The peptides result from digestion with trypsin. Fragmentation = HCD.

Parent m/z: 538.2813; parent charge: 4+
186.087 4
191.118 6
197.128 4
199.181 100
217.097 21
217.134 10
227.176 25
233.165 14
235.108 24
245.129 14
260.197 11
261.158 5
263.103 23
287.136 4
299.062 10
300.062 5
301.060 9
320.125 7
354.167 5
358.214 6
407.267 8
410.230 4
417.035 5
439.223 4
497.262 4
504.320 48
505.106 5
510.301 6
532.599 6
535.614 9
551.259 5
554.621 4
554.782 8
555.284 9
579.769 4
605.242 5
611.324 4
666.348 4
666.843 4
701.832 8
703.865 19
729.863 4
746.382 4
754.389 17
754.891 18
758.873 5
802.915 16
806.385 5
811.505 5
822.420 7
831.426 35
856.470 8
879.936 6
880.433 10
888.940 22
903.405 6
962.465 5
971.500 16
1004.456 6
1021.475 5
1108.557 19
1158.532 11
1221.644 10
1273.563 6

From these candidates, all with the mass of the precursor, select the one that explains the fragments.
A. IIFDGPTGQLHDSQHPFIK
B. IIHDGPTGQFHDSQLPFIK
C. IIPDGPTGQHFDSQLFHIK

Choose A, IIFDGPTGQLHDSQHPFIK. How many b and y ions match? 18 for A, 5 for B and 3 for C.

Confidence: 99%
Labelled peaks:
186.087  internal GQ
199.181  a2
217.134  internal PF-CO
227.176  b2
235.108  internal FD-CO
245.129  internal PF
260.197  y2
263.103  internal FD
287.136  internal TGQ
320.125  internal FDG
358.214  internal PFI
407.267  y3
504.320  y4
535.614  y14+++
554.621  y15+++
554.782  y9++
555.284  y9++ 13C
611.324  y10++
666.348  y11-H2O++
666.843  y11-NH3++
703.865  y12++
754.389  y13++
754.891  y13++ 13C
802.915  y14++
822.420  y15-H2O++
831.426  y15++
856.470  y7
879.936  y16-H2O++
880.433  y16-NH3++
888.940  y16++
962.465  y17++
971.500  y8
1108.557  y9
1221.644  y10